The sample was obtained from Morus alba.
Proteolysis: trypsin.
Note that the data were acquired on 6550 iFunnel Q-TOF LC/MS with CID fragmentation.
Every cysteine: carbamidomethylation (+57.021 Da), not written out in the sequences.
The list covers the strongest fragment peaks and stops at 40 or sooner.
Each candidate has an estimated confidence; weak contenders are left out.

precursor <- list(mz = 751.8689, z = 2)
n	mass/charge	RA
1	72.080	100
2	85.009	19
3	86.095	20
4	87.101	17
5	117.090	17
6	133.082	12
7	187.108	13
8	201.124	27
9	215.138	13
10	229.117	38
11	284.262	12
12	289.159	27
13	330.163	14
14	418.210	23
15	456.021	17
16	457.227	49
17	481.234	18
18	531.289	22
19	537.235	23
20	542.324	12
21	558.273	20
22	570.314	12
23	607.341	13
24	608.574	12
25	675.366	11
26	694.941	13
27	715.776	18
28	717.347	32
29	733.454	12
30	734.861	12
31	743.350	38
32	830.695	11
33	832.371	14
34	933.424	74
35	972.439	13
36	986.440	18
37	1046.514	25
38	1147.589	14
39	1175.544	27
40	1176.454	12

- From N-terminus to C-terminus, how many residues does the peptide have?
  13 amino acid residues.

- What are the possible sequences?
  IDVELTDGELENR
Certainty: 99%
Competing matches: none in contention

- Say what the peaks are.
  imm V: 72.08
imm L/I: 86.10
a2: 201.12
int LT: 215.14
b2: 229.12
y2: 289.16
int LTD: 330.16
y3: 418.21
b4: 457.23
y4: 531.29
b5: 570.31
y6: 717.35
precursor-17^2: 743.35
y7: 832.37
y8: 933.42
b9: 972.44
y9: 1046.51
y10: 1175.54

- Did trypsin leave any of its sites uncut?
  No.

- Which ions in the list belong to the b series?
  b2, b4, b5 and b9.